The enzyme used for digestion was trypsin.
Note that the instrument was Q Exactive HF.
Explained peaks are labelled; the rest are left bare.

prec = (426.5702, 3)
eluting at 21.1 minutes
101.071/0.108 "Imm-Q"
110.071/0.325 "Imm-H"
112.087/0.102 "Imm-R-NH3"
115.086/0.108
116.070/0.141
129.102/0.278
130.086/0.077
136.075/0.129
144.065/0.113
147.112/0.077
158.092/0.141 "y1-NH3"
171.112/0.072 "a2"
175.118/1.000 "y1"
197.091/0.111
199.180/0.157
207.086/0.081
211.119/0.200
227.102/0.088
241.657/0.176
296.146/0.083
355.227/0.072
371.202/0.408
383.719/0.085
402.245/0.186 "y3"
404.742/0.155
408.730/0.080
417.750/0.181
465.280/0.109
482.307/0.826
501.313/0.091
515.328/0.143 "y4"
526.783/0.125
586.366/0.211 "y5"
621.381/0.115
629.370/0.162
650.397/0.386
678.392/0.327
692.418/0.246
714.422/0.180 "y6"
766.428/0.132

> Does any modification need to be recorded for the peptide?
No modifications to list.

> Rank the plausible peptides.
TPEVHQALVQR
Estimated confidence: secure
Also possible: none in contention

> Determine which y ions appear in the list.
y1, y3, y4, y5 and y6.